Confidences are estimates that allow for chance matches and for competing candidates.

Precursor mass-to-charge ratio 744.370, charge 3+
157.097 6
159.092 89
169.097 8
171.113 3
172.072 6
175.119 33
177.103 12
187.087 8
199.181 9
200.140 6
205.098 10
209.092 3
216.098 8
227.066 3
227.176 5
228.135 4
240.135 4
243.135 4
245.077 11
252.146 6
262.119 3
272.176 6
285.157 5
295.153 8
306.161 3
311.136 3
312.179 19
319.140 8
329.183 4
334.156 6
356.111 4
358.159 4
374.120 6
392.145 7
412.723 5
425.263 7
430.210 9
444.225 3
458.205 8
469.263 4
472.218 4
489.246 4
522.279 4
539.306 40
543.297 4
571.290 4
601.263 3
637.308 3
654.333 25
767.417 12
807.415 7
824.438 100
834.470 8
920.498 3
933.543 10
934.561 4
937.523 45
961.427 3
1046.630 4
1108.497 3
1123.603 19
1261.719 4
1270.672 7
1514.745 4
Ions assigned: 175.119 y1+ +R, 312.179 y2+ +H, 425.263 y3+ +I, 539.306 y4+ +N, 654.333 y5+ +D, 767.417 y6+ +L, 824.438 y7+ +G, 412.723 y7++, 937.523 y8+ +L, 469.263 y8++, 1123.603 y9+ +W, 1270.672 y10+ +F, 1514.745 y12+ +DE, 157.097 b2+ +VG, 961.427 b9+, 1108.497 b10+ +F, 295.153 y2-NH3+, 522.279 y4-NH3+, 637.308 y5-NH3+, 807.415 y7-NH3+, 920.498 y8-NH3+, 458.205 b5-NH3+, 571.290 b6-NH3+, 171.113 int. LG, 172.072 int. GN, 177.103 int. GF-CO, 200.140 int. NL-CO, 205.098 int. GF, 227.066 int. ED-H2O, 228.135 int. NL, 243.135 int. LE, 245.077 int. ED, 262.119 int. GFG, 285.157 int. GNL, 306.161 int. FW-CO, 319.140 int. FGN, 334.156 int. FW, 356.111 int. EDE-H2O, 358.159 int. LED, 374.120 int. EDE, 392.145 int. DEF, 159.092 imm W
Interpretation: VGFGNLEDEFWLGLDNIHR (0.99)
Modified residues: none
Chemical formula: C102H147N27O30
Calculated monoisotopic mass: 2230.0807 Da
Explained intensity: 82%
Bond coverage: 12 of 18
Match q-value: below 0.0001
From protein: Tenascin R (TNR, A0ABI7WG18)
Location: 1199-1217
Protein's organism: Felis catus
Precursor neutral mass: 2230.088 Da

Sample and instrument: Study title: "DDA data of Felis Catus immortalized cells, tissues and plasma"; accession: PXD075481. The specimen is from Felis catus. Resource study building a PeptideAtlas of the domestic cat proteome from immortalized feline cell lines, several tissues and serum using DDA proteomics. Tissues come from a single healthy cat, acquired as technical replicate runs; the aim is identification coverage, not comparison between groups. Conditions of this sample: material: brain tissue; health: healthy. The proteins underwent trypsin digestion. Instrument: Q Exactive HF (fragmentation by HCD).